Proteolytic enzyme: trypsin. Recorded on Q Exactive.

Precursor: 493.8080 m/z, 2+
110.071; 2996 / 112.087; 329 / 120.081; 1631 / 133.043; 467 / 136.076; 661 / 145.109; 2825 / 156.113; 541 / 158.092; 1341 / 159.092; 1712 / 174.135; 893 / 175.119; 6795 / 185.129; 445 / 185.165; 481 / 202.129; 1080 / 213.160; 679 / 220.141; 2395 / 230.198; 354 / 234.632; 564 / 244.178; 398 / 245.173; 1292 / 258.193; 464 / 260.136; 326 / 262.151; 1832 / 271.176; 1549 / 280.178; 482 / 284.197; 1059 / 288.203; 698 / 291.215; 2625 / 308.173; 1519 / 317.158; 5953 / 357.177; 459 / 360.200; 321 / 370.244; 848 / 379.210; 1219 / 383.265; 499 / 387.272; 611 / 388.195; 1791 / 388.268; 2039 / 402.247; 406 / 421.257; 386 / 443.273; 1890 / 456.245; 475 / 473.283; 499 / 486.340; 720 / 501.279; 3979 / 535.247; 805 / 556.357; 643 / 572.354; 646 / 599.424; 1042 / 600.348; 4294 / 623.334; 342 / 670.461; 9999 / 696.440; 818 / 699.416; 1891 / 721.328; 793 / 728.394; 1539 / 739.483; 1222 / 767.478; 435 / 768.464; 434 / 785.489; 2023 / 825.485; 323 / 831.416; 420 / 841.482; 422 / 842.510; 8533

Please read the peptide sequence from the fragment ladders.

Precursor: m/z 493.8080; charge: 2+; neutral mass: 985.601 Da.

y series, read from the C-terminus, beginning at water plus a proton (19.018):
y1 175.119: +156.101 = R
y2 288.203: +113.084 = L/I
y3 387.272: +99.069 = V
y4 486.340: +99.068 = V
y5 599.424: +113.084 = L/I
y6 670.461: +71.037 = A
y7 785.489: +115.028 = possibly D
Beyond the last y ion, up to the whole peptide (MH+): 201.12 = G with the terminal +144.10

b series, N-terminal residue first, counted from a proton (1.007):
b1 202.129: +201.122 = G with the terminal +144.10
b2 317.158: +115.029 = possibly D
b3 388.195: +71.037 = A
b4 501.279: +113.084 = L/I
b5 600.348: +99.069 = V
b6 699.416: +99.068 = V
Step from the final b ion to the whole peptide (MH+ - H2O): 269.18 = perhaps L/I + R (order unknown)

That gives [+144.1021]-G{115.029}ALVVLR; these steps do not settle the rest. Read L as L or I.

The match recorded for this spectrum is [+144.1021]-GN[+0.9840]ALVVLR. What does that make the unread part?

115.029 Da is N[+0.9840], whose residues add up to 115.027.
The peptide's calculated mass is 985.604 Da.

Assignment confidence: firm, 99%
Matched peaks: y1 175.119 | y2 288.203 | y3 387.272 | y4 486.340 | y5 599.424 | y6 670.461 | y7 785.489 | b1 202.129 | b2 317.158 | b3 388.195 | b4 501.279 | b5 600.348 | b6 699.416 | y1-17 158.092 | y2-17 271.176 | y3-17 370.244 | y7-17 768.464 | a1 174.135 | a3 360.200 | a4 473.283 | a5 572.354 | AL internal 185.129 | LV-28 internal 185.165 | LV internal 213.160 | ALV internal 284.197 | ALVV internal 383.265 | immonium R-17 112.087 | intact tag 145.109